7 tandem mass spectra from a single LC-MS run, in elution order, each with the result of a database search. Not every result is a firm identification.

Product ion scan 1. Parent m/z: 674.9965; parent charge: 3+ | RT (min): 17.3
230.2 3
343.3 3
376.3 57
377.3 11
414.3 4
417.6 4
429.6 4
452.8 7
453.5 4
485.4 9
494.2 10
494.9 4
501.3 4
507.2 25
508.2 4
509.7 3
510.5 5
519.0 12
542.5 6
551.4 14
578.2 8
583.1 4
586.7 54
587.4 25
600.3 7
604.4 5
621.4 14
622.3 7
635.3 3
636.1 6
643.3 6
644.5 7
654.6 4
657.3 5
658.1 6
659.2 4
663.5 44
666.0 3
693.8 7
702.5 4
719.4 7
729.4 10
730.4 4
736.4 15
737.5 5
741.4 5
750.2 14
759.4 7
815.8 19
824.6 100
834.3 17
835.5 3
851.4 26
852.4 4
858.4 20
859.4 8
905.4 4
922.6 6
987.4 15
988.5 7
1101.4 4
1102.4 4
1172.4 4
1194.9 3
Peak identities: [(343.3, "b(1)"), (376.3, "y(1)"), (377.3, "y(1) iso1"), (414.3, "b(2)"), (485.4, "b(3)"), (494.2, "b(7)(2+)"), (507.2, "y(2)"), (508.2, "y(2) iso1"), (519.0, "y(7)(2+)"), (551.4, "b(8)(2+)"), (578.2, "b(9)-H2O(2+) or b(9)-NH3(2+)"), (586.7, "b(9)(2+)"), (600.3, "b(4)"), (604.4, "y(3)-NH3"), (621.4, "y(3)"), (622.3, "y(3) iso1"), (644.5, "b(10)(2+)"), (719.4, "y(4)-NH3"), (729.4, "b(5)"), (730.4, "b(5) iso1"), (736.4, "y(4)"), (737.5, "y(4) iso1"), (815.8, "b(13)-H2O(2+) or b(13)-NH3(2+)"), (824.6, "b(13)(2+)"), (834.3, "y(5)-NH3"), (851.4, "y(5)"), (852.4, "y(5) iso1"), (858.4, "b(6)"), (859.4, "b(6) iso1"), (922.6, "y(6)"), (987.4, "b(7)"), (988.5, "b(7) iso1"), (1101.4, "b(8)")]
Shortlist:
1) [TMT6plex]-LAADEEENADN[Deamidated]NMK[TMT6plex]: 80%
2) [TMT6plex]-LAADEEENADNN[Deamidated]MK[TMT6plex]: 15%
The site of the modification is ambiguous.
Taxon: Mus musculus

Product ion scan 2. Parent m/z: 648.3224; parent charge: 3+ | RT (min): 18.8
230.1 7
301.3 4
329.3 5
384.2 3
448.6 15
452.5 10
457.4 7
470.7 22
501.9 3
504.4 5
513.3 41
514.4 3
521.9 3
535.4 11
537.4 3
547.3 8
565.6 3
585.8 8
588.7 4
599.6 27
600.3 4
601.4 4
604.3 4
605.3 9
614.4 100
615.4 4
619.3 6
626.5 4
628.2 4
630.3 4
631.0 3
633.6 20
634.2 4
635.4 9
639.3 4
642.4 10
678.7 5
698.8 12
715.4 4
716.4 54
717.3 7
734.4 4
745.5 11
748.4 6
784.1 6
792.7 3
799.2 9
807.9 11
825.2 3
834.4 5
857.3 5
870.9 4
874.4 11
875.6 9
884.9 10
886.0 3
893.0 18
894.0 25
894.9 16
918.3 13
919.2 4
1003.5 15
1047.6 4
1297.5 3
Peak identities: [(329.3, "b(1)"), (457.4, "b(2)"), (513.3, "y(9)(2+)"), (535.4, "b(8)(2+)"), (547.3, "y(5)"), (599.6, "b(9)(2+)"), (605.3, "y(11)-H2O(2+)"), (614.4, "y(11)(2+)"), (642.4, "p-H2O(3+)"), (698.8, "b(11)(2+)"), (715.4, "y(13)(2+)"), (716.4, "b(5)"), (717.3, "b(5) iso1"), (745.5, "y(7)"), (748.4, "b(12)(2+)"), (784.1, "b(13)(2+)"), (807.9, "y(15)(2+)"), (834.4, "b(14)(2+)"), (874.4, "y(8)"), (884.9, "b(15)(2+)"), (918.3, "b(7)"), (919.2, "b(7) iso1"), (1297.5, "b(10)")]
Shortlist:
1) [TMT6plex]-VQGSDSDEEVVVATTR with a sodium ion in place of a proton (+21.982 Da); the site is not settled: 90%

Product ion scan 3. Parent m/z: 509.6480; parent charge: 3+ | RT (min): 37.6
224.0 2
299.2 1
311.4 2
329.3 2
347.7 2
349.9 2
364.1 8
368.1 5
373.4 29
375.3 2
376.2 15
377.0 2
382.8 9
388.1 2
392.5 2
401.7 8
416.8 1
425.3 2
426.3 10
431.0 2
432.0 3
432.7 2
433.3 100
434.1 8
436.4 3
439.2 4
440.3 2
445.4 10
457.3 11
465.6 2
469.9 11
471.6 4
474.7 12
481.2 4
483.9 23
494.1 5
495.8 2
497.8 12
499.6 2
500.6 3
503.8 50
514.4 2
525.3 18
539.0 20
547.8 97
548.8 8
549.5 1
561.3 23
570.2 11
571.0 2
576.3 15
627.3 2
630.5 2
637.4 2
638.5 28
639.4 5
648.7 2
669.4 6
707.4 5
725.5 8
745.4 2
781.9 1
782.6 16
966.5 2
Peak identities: [(373.4, "y(6)(2+)"), (376.2, "y(1)"), (377.0, "y(1) iso1"), (382.8, "b(6)-H2O(2+)"), (401.7, "y(7)(2+)"), (426.3, "b(2)"), (433.3, "y(2)"), (434.1, "y(2) iso1"), (445.4, "y(8)(2+)"), (483.9, "b(8)(2+)"), (503.8, "p-H2O(3+)"), (525.3, "b(3)"), (539.0, "b(10)-H2O(2+)"), (547.8, "b(10)(2+)"), (561.3, "y(4)"), (576.3, "b(11)(2+)"), (630.5, "y(5)-H2O"), (638.5, "b(4)"), (639.4, "b(4) iso1"), (725.5, "b(5)"), (745.4, "y(6)"), (782.6, "b(6)")]
Shortlist:
1) [TMT6plex]-PVVLSGPSGAGK[TMT6plex]: 99%
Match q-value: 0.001

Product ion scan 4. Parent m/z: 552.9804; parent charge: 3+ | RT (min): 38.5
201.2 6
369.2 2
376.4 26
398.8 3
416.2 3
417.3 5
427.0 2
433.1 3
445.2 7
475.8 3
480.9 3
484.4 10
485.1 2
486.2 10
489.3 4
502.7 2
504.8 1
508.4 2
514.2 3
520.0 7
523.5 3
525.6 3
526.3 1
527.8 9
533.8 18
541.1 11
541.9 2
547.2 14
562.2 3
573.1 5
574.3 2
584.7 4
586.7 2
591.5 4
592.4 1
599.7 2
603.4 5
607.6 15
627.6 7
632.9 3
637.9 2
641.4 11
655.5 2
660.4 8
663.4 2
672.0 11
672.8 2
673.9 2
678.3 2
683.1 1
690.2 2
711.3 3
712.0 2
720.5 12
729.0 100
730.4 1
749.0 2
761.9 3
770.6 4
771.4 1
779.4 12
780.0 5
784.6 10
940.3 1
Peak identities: [(201.2, "b(2)"), (376.4, "y(1)"), (484.4, "y(6)(2+)"), (527.8, "b(9)(2+)"), (533.8, "y(7)(2+)"), (547.2, "p-H2O(3+)"), (591.5, "b(5)"), (592.4, "b(5) iso1"), (603.4, "y(3)"), (607.6, "y(8)(2+)"), (641.4, "b(11)(2+)"), (672.0, "y(9)(2+)"), (729.0, "y(10)(2+)"), (779.4, "y(11)(2+)")]
Shortlist:
1) VTNEFVHINNLK[TMT6plex]: 99%
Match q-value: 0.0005

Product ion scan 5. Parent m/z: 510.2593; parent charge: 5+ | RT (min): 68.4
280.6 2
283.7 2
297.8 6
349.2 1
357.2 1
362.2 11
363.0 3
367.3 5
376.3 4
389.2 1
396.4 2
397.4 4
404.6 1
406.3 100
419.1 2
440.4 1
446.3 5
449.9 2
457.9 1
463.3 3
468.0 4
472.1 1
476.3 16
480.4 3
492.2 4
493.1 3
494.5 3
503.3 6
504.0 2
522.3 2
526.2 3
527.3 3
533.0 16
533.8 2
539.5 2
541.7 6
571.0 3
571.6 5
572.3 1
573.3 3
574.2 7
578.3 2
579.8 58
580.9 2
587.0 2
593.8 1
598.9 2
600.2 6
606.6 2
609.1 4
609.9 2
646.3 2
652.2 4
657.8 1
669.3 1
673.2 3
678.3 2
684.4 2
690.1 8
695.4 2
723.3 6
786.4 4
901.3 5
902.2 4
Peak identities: no assignments
Shortlist: unknown

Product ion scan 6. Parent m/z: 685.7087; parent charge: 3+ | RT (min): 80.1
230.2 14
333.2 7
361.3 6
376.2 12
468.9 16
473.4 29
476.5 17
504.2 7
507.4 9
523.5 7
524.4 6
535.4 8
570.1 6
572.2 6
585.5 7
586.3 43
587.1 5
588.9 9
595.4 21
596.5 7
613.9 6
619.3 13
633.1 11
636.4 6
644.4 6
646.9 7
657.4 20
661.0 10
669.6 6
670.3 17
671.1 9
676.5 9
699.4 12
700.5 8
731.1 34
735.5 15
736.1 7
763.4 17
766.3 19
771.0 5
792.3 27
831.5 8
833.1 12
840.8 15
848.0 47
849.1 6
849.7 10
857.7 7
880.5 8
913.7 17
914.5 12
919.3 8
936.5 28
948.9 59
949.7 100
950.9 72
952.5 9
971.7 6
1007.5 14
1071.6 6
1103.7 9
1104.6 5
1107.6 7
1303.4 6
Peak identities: [(333.2, "a(1)"), (361.3, "b(1)"), (376.2, "y(1)"), (468.9, "y(6)(2+)"), (595.4, "b(3)"), (596.5, "b(3) iso1"), (646.9, "y(9)(2+)"), (731.1, "y(11)(2+)"), (735.5, "a(5)"), (763.4, "b(5)"), (766.3, "y(12)(2+)"), (831.5, "b(13)-H2O(2+)"), (840.8, "b(13)(2+)"), (848.0, "y(13)(2+)"), (936.5, "y(6)"), (949.7, "b(6)"), (950.9, "b(6) iso1"), (1007.5, "y(7)")]
Shortlist:
1) [TMT6plex]-MYAPAWVAPEALQK[TMT6plex], carrying a sodium ion in place of a proton (+21.982 Da) at an undetermined site: 90%

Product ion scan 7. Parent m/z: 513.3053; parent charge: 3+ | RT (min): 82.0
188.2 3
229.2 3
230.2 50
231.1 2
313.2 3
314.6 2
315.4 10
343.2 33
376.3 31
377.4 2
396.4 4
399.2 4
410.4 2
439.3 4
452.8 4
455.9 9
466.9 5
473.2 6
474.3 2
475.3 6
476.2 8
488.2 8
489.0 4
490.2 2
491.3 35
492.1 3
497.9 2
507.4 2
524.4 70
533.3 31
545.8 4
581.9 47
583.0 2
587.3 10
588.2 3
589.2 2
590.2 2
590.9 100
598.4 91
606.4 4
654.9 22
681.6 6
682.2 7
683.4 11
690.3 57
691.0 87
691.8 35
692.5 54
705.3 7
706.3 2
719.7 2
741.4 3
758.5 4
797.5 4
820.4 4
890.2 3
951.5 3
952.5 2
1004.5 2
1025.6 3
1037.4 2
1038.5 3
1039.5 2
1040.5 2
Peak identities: [(343.2, "b(1)"), (376.3, "y(1)"), (377.4, "y(1) iso1"), (399.2, "b(5)(2+)"), (455.9, "b(6)(2+)"), (473.2, "y(2)-H2O"), (476.2, "y(6)(2+)"), (491.3, "y(2)"), (492.1, "y(2) iso1"), (524.4, "b(7)(2+)"), (581.9, "b(8)(2+)"), (587.3, "b(3)"), (588.2, "b(3) iso1"), (598.4, "y(8)(2+)"), (741.4, "y(4)"), (797.5, "b(5)"), (951.5, "y(6)"), (952.5, "y(6) iso1")]
Shortlist:
1) [TMT6plex]-LPFPIIDDK[TMT6plex] with a sodium ion in place of a proton (+21.982 Da) (unlocalised): 90%

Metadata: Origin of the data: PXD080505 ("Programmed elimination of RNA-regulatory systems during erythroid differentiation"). Species in the dataset: Homo sapiens and Mus musculus. Sample details: material: sorted blood reticulocytes; method: TMT multiplexed, SPS-MS3 with FAIMS; fraction: BPRP fraction 04. Digestion of the proteins employed trypsin. Spectra were acquired by CID fragmentation. Fragment masses are of low resolution, good to about 0.5 m/z.